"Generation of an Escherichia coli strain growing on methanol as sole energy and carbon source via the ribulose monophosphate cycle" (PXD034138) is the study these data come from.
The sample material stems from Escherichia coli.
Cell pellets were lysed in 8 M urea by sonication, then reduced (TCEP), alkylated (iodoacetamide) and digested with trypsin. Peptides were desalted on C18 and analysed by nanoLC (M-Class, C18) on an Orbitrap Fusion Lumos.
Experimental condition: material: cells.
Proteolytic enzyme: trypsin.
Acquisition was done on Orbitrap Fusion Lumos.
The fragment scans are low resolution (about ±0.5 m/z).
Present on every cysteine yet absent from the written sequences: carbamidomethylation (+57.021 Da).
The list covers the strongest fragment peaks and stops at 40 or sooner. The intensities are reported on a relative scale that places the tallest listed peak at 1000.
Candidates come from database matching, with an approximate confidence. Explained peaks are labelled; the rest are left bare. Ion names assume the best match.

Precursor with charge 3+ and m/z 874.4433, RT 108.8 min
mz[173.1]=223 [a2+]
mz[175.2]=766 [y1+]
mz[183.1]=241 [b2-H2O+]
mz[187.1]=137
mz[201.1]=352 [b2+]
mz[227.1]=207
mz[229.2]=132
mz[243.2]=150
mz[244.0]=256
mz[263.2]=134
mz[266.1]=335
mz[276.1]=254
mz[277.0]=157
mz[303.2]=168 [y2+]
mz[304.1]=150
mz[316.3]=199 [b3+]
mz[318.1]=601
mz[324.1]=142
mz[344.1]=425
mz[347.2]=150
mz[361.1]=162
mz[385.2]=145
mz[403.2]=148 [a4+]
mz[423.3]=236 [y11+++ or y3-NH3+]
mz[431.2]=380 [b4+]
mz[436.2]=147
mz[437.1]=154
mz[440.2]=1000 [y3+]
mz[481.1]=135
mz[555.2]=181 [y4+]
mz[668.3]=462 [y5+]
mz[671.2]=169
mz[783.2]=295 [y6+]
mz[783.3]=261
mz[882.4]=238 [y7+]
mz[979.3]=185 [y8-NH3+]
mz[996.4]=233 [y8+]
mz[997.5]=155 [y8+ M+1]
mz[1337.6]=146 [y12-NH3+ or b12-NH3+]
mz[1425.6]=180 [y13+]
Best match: ISDDLYVFKDASGTINVDIDHKR 99%
Modifications: none
Share of listed intensity explained: 57%
Bond coverage: 12 of 22
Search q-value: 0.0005
From protein: Protein YgiW (ygiW, P0ADU6)
Stretches of unproven order: I1-S2, L5-D10, A11-I15